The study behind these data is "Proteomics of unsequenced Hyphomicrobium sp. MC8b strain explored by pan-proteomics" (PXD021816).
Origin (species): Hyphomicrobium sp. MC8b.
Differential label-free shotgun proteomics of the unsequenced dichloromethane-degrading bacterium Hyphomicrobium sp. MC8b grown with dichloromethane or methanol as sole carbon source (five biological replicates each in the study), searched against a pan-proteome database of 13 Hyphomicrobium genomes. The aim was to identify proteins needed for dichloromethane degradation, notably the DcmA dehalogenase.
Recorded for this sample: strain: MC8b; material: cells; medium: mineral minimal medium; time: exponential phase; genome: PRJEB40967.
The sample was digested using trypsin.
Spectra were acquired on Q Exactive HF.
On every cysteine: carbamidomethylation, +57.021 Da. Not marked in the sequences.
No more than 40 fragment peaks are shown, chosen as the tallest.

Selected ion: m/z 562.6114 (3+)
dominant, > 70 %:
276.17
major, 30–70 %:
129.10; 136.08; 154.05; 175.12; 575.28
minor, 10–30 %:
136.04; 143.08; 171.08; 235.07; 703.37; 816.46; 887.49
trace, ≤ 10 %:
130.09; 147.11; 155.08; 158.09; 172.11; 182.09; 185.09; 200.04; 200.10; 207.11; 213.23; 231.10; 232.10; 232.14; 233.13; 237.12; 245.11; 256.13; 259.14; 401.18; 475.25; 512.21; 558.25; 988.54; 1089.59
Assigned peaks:
175.12: y1 +R
276.17: y2 +T
575.28: y5 +PSD
703.37: y6 +K
816.46: y7 +I
887.49: y8 +A
988.54: y9 +T
1089.59: y10 +T
235.07: b2 +SM[+15.9949]
158.09: y1-NH3
259.14: y2-NH3
558.25: y5-NH3
171.08: b2-CH4SO
172.11: int QA-CO
185.09: int PS
200.10: int QA
136.08: imm Y
Putative peptide: SM[+15.9949]QAYTTAIKPSDTR (99%)
Modified residues: oxidation on M2; Chemical formula: C70H116N20O26S; Monoisotopic mass: 1684.8090 Da; Matched intensity: 60%; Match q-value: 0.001; Observed mass: 1684.812 Da; Residues the ladder does not order: S1-M2, Q3-Y5, P11-D13